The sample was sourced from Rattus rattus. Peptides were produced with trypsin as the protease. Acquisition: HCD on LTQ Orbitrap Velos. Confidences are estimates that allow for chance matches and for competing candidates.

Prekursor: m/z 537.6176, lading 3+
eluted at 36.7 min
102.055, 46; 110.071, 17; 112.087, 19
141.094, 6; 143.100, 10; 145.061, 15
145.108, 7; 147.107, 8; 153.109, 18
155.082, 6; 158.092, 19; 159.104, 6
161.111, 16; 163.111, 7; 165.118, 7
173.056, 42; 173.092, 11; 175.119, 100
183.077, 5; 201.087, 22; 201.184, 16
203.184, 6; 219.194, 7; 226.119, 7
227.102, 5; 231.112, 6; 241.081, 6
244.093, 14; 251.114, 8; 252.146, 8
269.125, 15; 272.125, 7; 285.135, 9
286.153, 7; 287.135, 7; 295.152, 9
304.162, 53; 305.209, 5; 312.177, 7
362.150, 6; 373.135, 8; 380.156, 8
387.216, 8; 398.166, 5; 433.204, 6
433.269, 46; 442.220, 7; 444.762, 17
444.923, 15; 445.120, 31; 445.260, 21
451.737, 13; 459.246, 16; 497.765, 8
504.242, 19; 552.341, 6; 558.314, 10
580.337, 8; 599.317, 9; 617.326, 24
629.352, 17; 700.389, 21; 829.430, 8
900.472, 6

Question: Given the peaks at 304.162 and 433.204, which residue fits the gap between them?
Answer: The interval measures 129.042 and matches glutamate (E), residue mass 129.043.

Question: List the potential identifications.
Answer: [iTRAQ8plex]-QFEERLAEER
Reliability: near certain

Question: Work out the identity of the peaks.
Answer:
102.055	imm(E)
112.087	imm(R-NH3)
158.092	y1-NH3
175.119	y1
286.153	y2-H2O
287.135	y2-NH3
304.162	y2
305.209	tag ion
387.216	y6++
433.204	y3
433.269	b1
451.737	y7++
497.765	b5++
504.242	y4
552.341	a2
580.337	b2
599.317	y5-H2O
617.326	y5

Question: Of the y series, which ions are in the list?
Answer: y1, y2, y3, y4, y5, y6 and y7.

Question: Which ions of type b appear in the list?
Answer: b1, b2 and b5.

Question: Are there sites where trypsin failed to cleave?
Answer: 1, located after R5.

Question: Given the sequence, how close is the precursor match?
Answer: Against the calculated m/z of 537.6195, the error is -3.5 ppm.